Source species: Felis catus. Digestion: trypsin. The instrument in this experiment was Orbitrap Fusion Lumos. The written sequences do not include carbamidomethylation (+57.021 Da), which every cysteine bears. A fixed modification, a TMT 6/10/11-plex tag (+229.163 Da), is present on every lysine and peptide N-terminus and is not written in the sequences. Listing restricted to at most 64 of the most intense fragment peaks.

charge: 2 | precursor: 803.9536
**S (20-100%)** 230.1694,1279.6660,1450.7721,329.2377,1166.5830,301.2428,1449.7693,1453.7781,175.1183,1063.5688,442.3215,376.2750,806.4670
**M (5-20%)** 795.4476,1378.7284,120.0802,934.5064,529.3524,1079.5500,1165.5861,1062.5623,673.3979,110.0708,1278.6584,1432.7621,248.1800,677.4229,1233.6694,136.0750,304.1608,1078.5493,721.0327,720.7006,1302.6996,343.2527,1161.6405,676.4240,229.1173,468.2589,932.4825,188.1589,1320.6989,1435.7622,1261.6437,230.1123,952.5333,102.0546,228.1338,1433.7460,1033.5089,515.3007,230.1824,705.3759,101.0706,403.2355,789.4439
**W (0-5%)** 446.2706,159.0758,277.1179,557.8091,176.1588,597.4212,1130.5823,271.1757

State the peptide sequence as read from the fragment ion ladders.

The precursor m/z of 803.9536 at charge 2+ translates to a neutral mass of 1605.893 Da.

y series | from C-terminus | start H2O + H+ (19.018):
y1 175.1183: +156.1005 = R
y 446.2706: +271.1523 = a gap that this step does not resolve
y 673.3979: +227.1273 = possibly A + R, or L/I + N, or Q + V (order not shown)
y 1078.5493: +405.1514 = a gap that this step does not resolve
y 1165.5861: +87.0368 = S
y 1278.6584: +113.0723 = L/I
From the last y ion to the intact peptide (MH+): 328.24 = V with the terminal +229.16

b series, N-terminal residue first, counted from a proton (1.007):
b1 329.2377: +328.2304 = V with the terminal +229.16
b2 442.3215: +113.0838 = L/I
b3 529.3524: +87.0309 = S
b4 676.4240: +147.0716 = F
b6 934.5064: +258.0824 = maybe E + E
b7 1062.5623: +128.0559 = Q
b8 1161.6405: +99.0782 = V

Together the steps give VLSF[258.0824 Da]QV[271.1523 Da]R, with each open stretch written as its mass. Any L could be I.

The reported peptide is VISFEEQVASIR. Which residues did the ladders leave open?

258.0824 Da is EE, whose residues add up to 258.085.
271.1523 Da is ASI, whose residues add up to 271.153.
The whole peptide comes to 1605.893 Da, against 1605.893 measured.

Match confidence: 0.99
Fragment ions: 175.12 [y1+], 446.27 [y4+], 673.40 [y6+], 1078.55 [y9+], 1165.59 [y10+], 1278.66 [y11+], 329.24 [b1+], 442.32 [b2+], 529.35 [b3+], 676.42 [b4+], 934.51 [b6+], 1062.56 [b7+], 1161.64 [b8+], 271.18 [y2-NH3+], 1261.64 [y11-NH3+], 301.24 [a1+], 101.07 [imm Q], 102.05 [imm E], 120.08 [imm F], 230.17 [intact tag]